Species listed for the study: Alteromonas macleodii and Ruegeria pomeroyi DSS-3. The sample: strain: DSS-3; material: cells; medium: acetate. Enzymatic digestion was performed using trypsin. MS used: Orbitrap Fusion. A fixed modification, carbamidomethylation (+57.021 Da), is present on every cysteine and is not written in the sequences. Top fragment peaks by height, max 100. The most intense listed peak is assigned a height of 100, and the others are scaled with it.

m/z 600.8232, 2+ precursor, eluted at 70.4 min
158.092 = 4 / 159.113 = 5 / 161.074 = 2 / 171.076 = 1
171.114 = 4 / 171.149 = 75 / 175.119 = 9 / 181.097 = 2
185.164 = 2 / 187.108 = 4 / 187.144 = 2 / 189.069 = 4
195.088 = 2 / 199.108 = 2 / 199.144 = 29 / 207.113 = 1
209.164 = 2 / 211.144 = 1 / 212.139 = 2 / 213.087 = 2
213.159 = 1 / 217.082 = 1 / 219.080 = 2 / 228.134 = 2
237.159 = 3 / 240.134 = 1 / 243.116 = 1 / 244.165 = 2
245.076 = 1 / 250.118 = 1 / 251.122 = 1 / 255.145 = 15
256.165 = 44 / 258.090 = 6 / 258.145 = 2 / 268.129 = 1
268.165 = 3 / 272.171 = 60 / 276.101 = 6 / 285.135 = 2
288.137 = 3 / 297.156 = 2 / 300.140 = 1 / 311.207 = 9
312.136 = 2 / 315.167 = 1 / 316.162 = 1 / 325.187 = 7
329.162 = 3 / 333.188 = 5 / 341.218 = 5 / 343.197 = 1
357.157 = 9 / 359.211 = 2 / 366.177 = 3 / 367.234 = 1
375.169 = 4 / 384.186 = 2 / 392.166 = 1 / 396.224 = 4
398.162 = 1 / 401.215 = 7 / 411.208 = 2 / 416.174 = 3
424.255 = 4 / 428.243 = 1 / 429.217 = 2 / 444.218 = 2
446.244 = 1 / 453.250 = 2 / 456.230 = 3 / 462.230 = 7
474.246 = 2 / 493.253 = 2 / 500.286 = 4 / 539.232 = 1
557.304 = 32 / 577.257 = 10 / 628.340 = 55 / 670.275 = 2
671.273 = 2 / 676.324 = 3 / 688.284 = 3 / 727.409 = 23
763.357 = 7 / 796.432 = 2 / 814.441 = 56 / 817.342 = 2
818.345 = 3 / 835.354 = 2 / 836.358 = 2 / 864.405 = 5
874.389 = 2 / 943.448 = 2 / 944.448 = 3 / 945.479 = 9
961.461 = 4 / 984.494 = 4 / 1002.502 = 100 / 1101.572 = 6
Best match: VVGMSVAGVEPR
P(correct): 99%
Close rivals: -
Modifications: none
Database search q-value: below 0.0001
From protein: Beta-ketoadipyl-CoA thiolase (SPO0758, Q5LVE4)
Residues: 281-292
Organism: Ruegeria pomeroyi
Order not shown by the fragments: none
Fragment matches:
y1-17	158.092
internal SV-28	159.113
internal GM-28	161.074
internal VA	171.114
a2	171.149
y1	175.119
internal SV	187.108
internal GM	189.069
b2	199.144
internal MS	219.080
internal VAG	228.134
internal SVA-18	240.134
y2-17	255.145
b3	256.165
internal GMS-18	258.090
internal SVA	258.145
y2	272.171
internal GMS	276.101
internal VGM	288.137
internal SVAG	315.167
internal VGMS	375.169
y3-17	384.186
y3	401.215
b5-18	456.230
y4	500.286
y5	557.304
y6	628.340
y7	727.409
y8-18	796.432
y8	814.441
y9	945.479
y10-18	984.494
y10	1002.502
y11	1101.572
Probable co-eluting peptide: MFHGQSFPTSVDETGR, 3+, precursor 599.27. Ions: y3 333.188, b3 416.174, y4 462.230, y5 577.257, y6 676.324, b6 688.284, y7 763.357, b7 835.354, y8 864.405, y9 961.461